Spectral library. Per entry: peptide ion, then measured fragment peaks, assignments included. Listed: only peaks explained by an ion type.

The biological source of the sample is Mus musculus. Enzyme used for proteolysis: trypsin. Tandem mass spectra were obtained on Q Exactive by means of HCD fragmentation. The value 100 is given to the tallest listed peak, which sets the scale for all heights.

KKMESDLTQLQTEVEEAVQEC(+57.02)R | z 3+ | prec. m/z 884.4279
197.129  10 int LT-H2O, 201.123  11 int DL-CO, 212.102  11 int TQ-H2O, 213.087  10 int TE-H2O, 214.155  6 int QL-CO, 215.139  7 int LT, 229.119  13 int DL, 230.113  24 int TQ, 231.098  13 int TE, 242.150  18 int QL
257.196  6 b_2, 325.188  7 int LTQ-H2O, 330.165  6 int DLT, 335.150  29 y_2, 343.198  9 int LTQ, 370.207  7 int QLQ, 429.199  7 int VEEA, 464.192  18 y_3, 531.269  20 b_9++, 575.221  6 y_4-NH3
587.812  18 b_10++, 592.251  53 y_4, 651.840  13 b_11++, 691.319  52 y_5, 693.855  9 b_12-NH3++, 702.366  12 b_12++, 719.337  10 b_6, 730.329  7 y_12-H2O++, 757.881  9 b_13-H2O++, 762.356  64 y_6
766.883  8 b_13++, 767.386  15 b_13++ isotope, 814.404  9 b_7-H2O, 816.416  13 b_14++, 832.419  14 b_7, 880.937  9 b_15++, 891.399  77 y_7, 933.463  16 b_8, 1002.426  13 y_8-H2O, 1020.441  100 y_8
1043.517  8 b_9-H2O, 1061.534  41 b_9, 1119.510  71 y_9, 1174.609  28 b_10, 1230.536  7 y_10-H2O, 1248.550  36 y_10, 1302.666  14 b_11, 1349.605  61 y_11, 1460.632  8 y_12-NH3, 1477.664  20 y_12
1590.740  10 y_13
Match probability: 99%

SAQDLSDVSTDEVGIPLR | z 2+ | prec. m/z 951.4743
131.081  11 a_2, 159.076  15 b_2, 175.119  24 y_1, 201.123  8 int LS, 244.092  34 int QD, 287.134  12 b_3, 315.129  8 int AQD, 316.150  6 int DLS, 357.177  5 int QDL, 368.229  8 y_3-NH3
384.151  6 b_4-H2O, 385.255  100 y_3, 402.161  35 b_4, 487.252  9 a_5, 497.236  10 b_5-H2O, 515.244  12 b_5, 555.361  30 y_5, 602.275  6 b_6, 654.429  11 y_6, 717.310  6 b_7
783.472  26 y_7, 898.495  8 y_8, 999.545  19 y_9, 1086.578  99 y_10, 1185.649  28 y_11, 1300.682  31 y_12, 1387.706  86 y_13, 1500.790  13 y_14, 1501.783  14 y_14 isotope, 1615.814  16 y_15
Match probability: 99%

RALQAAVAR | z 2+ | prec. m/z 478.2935
72.081  48 immonium V, 84.045  30 immonium Q-NH3, 86.097  80 immonium L/I, 101.071  13 immonium Q, 112.087  35 immonium R-NH3, 157.108  15 y_1-H2O, 158.092  18 y_1-NH3, 175.119  100 y_1, 229.129  18 y_2-NH3, 246.155  8 y_2
306.185  7 b_6++, 469.288  10 b_4, 469.781  78 prec-NH3++, 487.299  8 y_5, 540.327  9 b_5, 611.360  17 b_6, 682.436  13 a_7, 710.431  12 b_7, 728.445  13 y_7, 753.472  13 a_8
781.469  13 b_8, 799.480  15 y_8
Match probability: 99%

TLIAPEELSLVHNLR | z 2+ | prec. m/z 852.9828
141.101  6 int AP-CO, 169.096  4 int AP, 173.127  21 int LS-CO, 175.118  10 y_1, 187.143  46 a_2, 199.107  7 int PE-CO, 199.180  5 int LI-CO, 201.122  17 int LS, 215.138  67 b_2, 227.102  14 int PE
227.175  4 int LI, 328.222  32 b_3, 356.144  15 int PEE, 402.244  5 y_3, 469.228  6 int PEEL, 539.303  19 y_4, 638.373  10 y_5, 653.857  30 y_11++, 689.377  11 y_12++, 751.454  6 y_6
838.485  24 y_7, 951.570  14 y_8, 1080.609  15 y_9, 1209.652  7 y_10, 1289.682  5 y_11-NH3, 1306.709  100 y_11, 1377.748  23 y_12, 1490.825  8 y_13
Match probability: 99%

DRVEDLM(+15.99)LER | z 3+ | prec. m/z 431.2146
102.055  26 immonium E, 112.087  12 immonium R-NH3, 158.092  16 y_1-NH3, 175.119  78 y_1, 255.109  10 b_2-NH3, 304.161  28 y_2, 409.882  17 prec-CH4SO+++, 417.246  58 y_3, 500.246  15 b_4, 500.283  29 y_4-CH4SO
564.283  17 y_4, 615.273  100 b_5, 728.356  31 b_6
Match probability: 99%